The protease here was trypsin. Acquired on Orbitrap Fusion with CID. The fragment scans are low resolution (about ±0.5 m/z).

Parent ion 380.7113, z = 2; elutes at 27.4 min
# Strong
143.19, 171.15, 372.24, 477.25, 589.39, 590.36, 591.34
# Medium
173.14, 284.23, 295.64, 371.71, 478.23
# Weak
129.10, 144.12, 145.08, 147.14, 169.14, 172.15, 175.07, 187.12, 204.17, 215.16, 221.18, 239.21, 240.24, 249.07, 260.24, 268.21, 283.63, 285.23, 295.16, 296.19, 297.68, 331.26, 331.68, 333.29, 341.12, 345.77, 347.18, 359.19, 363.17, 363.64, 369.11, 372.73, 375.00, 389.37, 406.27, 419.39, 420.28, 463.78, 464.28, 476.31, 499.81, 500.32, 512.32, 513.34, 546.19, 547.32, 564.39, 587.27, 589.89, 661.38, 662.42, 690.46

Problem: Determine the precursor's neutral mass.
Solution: 759.408 Da. Working: subtract the proton mass 1.00728 from the m/z, then multiply by 2.

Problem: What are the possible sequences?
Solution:
1. GILGSEGK, 0.99

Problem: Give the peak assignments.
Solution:
  143.19 a2
  147.14 y1
  171.15 b2
  187.12 y2-17
  204.17 y2
  239.21 y5^2+
  284.23 b3
  295.64 y6^2+
  371.71 prec-18^2+
  420.28 y4
  477.25 y5
  478.23 y5 13C
  590.36 y6
  591.34 y6 13C

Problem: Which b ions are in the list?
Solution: b2 and b3.

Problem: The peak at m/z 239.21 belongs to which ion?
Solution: The peak at m/z 239.21 is assigned to y5^2+, which represents the last 5 residues (GSEGK), charge 2+.

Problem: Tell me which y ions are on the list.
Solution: y1, y2, y4, y5 and y6.

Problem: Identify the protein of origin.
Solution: Pyruvate kinase (AB1Y20_000413, A0AB34K904), residues 240 to 247.